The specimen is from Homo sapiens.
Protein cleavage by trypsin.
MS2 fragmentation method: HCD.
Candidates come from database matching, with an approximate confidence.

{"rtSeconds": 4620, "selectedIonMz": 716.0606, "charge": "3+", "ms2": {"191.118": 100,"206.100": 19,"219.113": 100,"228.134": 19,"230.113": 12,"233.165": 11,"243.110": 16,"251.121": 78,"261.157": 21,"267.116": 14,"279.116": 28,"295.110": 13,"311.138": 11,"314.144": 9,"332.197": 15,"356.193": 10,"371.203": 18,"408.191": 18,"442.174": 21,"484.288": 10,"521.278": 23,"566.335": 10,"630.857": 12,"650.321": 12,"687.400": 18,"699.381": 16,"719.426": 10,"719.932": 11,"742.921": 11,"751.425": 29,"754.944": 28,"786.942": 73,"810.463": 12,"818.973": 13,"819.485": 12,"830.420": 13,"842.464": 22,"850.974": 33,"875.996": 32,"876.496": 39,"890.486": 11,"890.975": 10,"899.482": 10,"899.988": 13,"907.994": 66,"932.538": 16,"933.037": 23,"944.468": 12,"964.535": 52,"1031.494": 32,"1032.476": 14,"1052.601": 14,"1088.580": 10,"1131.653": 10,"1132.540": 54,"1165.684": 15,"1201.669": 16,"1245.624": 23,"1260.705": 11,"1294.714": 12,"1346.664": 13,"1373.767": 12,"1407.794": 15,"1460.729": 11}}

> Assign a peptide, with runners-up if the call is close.
AFLNQAQIEVRLLELM(+15.99)NK - 99%

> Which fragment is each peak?
mz,ion
191.118,a2
219.113,b2
228.134,int. LN
243.110,int. NQ
261.157,y2
314.144,int. NQA
332.197,b3
356.193,int. LNQ
408.191,y3
521.278,y4
566.335,y9++
630.857,y10++
650.321,y5
687.400,y11++
719.426,y12-CH4SO++
719.932,y12-CH4SO++ M+1
742.921,y12-NH3++
751.425,y12++
754.944,y13-CH4SO++
786.942,y13++
818.973,y14-CH4SO++
842.464,y14-NH3++
850.974,y14++
875.996,y15-CH4SO++
876.496,y7
899.482,y15-NH3++
899.988,y15-NH3++ M+1
907.994,y15++
932.538,y16-CH4SO++
933.037,y16-CH4SO++ M+1
964.535,y16++
1131.653,y9
1260.705,y10
1373.767,y11

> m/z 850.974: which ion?
The ion y14++ gives the peak at m/z 850.974; it corresponds to the last 14 residues (QAQIEVRLLELMNK), charge 2+.

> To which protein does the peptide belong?
Dual specificity tyrosine-phosphorylation-regulated kinase 1A (DYRK1A, Q13627), residues 195 to 212.

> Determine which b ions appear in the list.
b2 and b3.

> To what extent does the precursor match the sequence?
Theory gives m/z 716.0611; the error is then -0.8 ppm.